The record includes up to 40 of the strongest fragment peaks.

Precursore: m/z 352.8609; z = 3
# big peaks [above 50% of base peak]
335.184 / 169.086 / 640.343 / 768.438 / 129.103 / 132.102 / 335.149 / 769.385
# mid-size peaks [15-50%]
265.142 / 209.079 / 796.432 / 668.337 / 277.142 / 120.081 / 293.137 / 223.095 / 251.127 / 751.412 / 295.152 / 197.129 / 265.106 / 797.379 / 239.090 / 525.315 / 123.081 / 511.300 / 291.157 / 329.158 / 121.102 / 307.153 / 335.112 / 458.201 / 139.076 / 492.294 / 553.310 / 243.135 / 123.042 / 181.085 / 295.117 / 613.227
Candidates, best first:
1) KEDGRPLEL	0.90
Formula: C45H77N13O16 | Theoretical neutral mass: 1055.5611 Da | Backbone bonds with an ion: 2 of 8 | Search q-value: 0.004 | Precursor neutral mass: 1055.561 Da | Order taken from the database: K1-L7
Assignments: y(1) (132.102), b(7) (796.432), y(2)-H2O (243.135), a(7) (768.438)

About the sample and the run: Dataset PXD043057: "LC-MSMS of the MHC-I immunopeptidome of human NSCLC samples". The sample material stems from Homo sapiens. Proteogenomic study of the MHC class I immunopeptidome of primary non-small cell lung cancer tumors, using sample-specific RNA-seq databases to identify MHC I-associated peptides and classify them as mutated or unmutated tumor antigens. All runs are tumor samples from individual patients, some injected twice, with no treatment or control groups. Experimental condition: material: lung tumor tissue; clinical group: non-small cell lung carcinoma; extract: MHC class I immunoprecipitation (W6/32), eluted peptides. Keep in mind that nobody digested this sample with a protease before measuring it. The experiment used orbitrap as its mass spectrometer.